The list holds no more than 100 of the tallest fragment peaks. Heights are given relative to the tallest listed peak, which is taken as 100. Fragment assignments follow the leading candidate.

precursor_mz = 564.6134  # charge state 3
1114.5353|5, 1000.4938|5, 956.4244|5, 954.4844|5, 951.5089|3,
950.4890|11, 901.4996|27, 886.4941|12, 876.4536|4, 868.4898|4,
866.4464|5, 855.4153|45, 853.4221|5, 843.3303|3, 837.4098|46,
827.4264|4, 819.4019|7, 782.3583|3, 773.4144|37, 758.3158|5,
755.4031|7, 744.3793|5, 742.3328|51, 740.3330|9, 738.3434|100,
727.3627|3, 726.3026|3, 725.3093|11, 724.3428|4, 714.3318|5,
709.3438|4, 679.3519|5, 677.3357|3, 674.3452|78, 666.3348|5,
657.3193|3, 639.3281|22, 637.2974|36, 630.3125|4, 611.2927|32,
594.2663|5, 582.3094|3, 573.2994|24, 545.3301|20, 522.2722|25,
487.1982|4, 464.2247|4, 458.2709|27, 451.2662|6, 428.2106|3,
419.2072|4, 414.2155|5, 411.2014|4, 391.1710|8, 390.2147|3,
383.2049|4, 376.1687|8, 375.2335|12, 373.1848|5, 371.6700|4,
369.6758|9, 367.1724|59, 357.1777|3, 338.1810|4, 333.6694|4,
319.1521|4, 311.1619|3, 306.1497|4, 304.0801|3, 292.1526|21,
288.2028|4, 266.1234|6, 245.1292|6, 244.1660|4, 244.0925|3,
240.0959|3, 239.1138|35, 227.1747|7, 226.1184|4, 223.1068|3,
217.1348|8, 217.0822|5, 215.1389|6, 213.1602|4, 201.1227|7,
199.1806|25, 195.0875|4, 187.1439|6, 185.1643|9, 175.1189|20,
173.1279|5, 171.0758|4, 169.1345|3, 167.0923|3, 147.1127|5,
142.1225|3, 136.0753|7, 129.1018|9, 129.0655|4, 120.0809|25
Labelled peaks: 175.1189 [y1+], 288.2028 [y2+], 375.2335 [y3+], 522.2722 [y4+], 637.2974 [y5+], 319.1521 [y5++], 738.3434 [y6+], 369.6758 [y6++], 837.4098 [y7+], 419.2072 [y7++], 950.4890 [y8+], 727.3627 [y12++], 239.1138 [b2+], 367.1724 [b3+], 464.2247 [b4+], 611.2927 [b5+], 306.1497 [b5++], 742.3328 [b6+], 371.6700 [b6++], 855.4153 [b7+], 428.2106 [b7++], 954.4844 [b8+], 458.2709 [y4-CH4SO+], 573.2994 [y5-CH4SO+], 674.3452 [y6-CH4SO+], 773.4144 [y7-CH4SO+], 819.4019 [y7-H2O+], 886.4941 [y8-CH4SO+], 594.2663 [b5-NH3+], 725.3093 [b6-NH3+], 827.4264 [a7+], 173.1279 [int. VT-CO], 185.1643 [int. LV-CO], 201.1227 [int. VT], 213.1602 [int. LV], 217.0822 [int. TD], 217.1348 [int. PF-CO], 226.1184 [int. QP], 245.1292 [int. PF], 266.1234 [int. HQ], 373.1848 [int. QPF], 376.1687 [int. PFM], 120.0809 [immonium F]
Leading candidate: THQPFMLVTDM[+15.9949]SLR (0.99)
Mods: oxidation on M11 | Calculated monoisotopic mass: 1690.8171 Da | Error: +0.8 ppm | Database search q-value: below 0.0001 | Protein: Catalase-peroxidase (katG, A0ABY0UX98) | Position in protein: 380-393
Probable co-eluting peptide: LTNNHNFDVGMLYR, 3+, precursor 565.28. Ions: 215.1389 [b2+], 338.1810 [y2+], 451.2662 [y3+], 582.3094 [y4+], 639.3281 [y5+], 853.4221 [y7+], 956.4244 [b8+], 1000.4938 [y8+], 1114.5353 [y9+]

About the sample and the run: Species: Maribacter sp. MAR_2009_72. The sample: strain: MAR_2009_72 (DSM 29384); material: cells; medium: HaHa_100V with 0.3 g/L casamino acids; treatment: galactose; dose: 2 g/L; time: harvest at OD600 0.25. Protease: trypsin. Fragment spectra were generated by HCD and measured on Q Exactive HF.